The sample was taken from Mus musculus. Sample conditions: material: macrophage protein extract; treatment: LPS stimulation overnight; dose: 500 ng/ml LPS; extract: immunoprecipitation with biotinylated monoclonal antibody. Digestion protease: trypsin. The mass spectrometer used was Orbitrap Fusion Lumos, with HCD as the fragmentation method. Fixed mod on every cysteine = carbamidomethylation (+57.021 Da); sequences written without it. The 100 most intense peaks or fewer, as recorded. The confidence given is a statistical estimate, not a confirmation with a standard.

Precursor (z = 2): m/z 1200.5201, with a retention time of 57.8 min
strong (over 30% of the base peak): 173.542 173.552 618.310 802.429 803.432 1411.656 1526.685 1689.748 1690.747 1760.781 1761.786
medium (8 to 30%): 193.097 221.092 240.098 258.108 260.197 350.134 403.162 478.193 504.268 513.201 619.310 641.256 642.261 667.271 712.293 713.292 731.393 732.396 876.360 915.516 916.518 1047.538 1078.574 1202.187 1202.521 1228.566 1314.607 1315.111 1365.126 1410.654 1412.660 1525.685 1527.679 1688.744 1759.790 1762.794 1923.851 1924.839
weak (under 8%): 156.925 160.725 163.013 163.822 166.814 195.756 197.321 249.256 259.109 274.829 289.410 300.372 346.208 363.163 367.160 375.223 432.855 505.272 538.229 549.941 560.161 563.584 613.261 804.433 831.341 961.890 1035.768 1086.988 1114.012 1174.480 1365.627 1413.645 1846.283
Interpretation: GYEQYAYDGCDYIALNEDLK
Confidence in the match: 99%
Modifications: only the fixed ones
Chemical formula: C106H150N24O38S
Precursor mass error: -0.3 ppm
Matched intensity: 40%
Neutral mass: 2399.026 Da
Order taken from the database: G1-Y2, G9-D11, L19-K20
Assigned peaks: 193.097 (a2), 221.092 (b2), 260.197 (y2), 350.134 (b3), 363.163 (int. QYA), 375.223 (y3), 478.193 (b4), 504.268 (y4), 513.201 (int. YAYD), 613.261 (a5), 618.310 (y5), 619.310 (y5 isotope), 641.256 (b5), 712.293 (b6), 713.292 (b6 isotope), 731.393 (y6), 732.396 (y6 isotope), 802.429 (y7), 803.432 (y7 isotope), 804.433 (y7 2nd isotope), 915.516 (y8), 916.518 (y8 isotope), 1078.574 (y9), 1410.654 (y12), 1525.685 (y13), 1526.685 (y13 isotope), 1527.679 (y13 2nd isotope), 1688.744 (y14), 1759.790 (y15)